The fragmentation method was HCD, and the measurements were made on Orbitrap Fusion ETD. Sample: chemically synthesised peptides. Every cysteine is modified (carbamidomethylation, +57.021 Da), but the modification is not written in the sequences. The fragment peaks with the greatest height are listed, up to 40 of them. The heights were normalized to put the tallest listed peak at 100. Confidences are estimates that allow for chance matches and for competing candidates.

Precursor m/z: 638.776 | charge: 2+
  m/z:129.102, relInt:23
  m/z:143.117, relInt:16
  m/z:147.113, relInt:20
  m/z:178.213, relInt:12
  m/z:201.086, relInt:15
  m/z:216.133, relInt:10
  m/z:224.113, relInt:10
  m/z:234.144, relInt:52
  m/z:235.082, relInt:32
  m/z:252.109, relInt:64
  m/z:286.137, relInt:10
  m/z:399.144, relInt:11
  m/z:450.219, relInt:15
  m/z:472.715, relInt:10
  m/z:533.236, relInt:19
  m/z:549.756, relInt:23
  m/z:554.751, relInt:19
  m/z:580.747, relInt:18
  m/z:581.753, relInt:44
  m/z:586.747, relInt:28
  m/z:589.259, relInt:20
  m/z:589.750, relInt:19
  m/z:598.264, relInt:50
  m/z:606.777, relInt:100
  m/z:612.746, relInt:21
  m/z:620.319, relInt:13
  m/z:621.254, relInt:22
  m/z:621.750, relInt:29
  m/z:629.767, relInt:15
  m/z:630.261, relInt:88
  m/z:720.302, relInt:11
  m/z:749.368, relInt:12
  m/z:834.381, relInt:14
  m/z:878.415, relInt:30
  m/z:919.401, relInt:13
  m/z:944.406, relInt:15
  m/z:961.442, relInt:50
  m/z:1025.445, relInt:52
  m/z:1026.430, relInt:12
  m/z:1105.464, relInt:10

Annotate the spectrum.
606.777 precursor-CH4SO++, 630.261 precursor-NH3++, 252.109 b2+, 234.144 y2+, 1025.445 y9+, 961.442 y9-CH4SO+, 581.753 y10++, 235.082 b2-NH3+, 878.415 y8+, 549.756 y10-CH4SO++, 129.102 y1-H2O+, 147.113 y1+, 450.219 y4+, 629.767 precursor-H2O++, 620.319 y6+, 749.368 y7+, 399.144 b3+, 216.133 y2-H2O+, 224.113 a2+

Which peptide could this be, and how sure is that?
- NHM[Oxidation]EEGLSESK, probability 0.99